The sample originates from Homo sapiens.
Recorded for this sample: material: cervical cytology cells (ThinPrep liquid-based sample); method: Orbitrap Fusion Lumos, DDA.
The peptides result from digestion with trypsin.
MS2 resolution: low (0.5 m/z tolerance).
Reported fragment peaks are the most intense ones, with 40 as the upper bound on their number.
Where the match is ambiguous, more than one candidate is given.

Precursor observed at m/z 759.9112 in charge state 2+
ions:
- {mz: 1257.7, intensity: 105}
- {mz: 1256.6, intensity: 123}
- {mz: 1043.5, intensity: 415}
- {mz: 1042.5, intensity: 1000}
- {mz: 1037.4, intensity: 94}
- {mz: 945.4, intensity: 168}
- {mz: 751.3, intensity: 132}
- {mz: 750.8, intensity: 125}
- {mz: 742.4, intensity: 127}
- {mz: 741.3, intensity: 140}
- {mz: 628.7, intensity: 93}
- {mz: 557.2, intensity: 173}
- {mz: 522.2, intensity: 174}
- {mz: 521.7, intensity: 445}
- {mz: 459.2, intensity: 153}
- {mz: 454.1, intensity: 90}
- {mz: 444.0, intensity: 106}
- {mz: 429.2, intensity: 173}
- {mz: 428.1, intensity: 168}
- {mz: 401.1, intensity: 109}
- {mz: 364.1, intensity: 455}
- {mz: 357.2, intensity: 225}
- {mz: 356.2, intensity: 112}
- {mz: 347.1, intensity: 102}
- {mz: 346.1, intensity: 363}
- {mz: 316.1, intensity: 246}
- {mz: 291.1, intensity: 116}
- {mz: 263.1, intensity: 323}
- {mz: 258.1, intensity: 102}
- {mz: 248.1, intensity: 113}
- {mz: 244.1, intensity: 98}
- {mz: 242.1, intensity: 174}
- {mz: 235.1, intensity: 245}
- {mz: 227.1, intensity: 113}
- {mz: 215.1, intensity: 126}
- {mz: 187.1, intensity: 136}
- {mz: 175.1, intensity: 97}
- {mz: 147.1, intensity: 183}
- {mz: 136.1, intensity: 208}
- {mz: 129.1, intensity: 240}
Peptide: VYTLPPSRDELTK (99%)
PTMs: none; Molecular formula: C68H111N17O22; Matched intensity: 60%; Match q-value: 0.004; Observed mass: 1517.808 Da; Cleavage: one end was not made by the enzyme; Residues whose order the peaks leave open: V1-Y2, P6-L11
Fragment ions:
| m/z | ion |
|---|---|
| 129.1 | y_1-18 |
| 136.1 | imm. Y |
| 147.1 | y_1 |
| 235.1 | a_2 |
| 248.1 | y_2 |
| 263.1 | b_2 |
| 346.1 | b_3-18 |
| 364.1 | b_3 |
| 459.2 | b_4-18 |
| 521.7 | y_9^2 |
| 628.7 | y_11^2 |
| 750.8 | prec-18^2 |
| 945.4 | y_8 |
| 1042.5 | y_9 |
| 1043.5 | y_9 iso1 |
| 1256.6 | y_11 |
| 1257.7 | y_11 iso1 |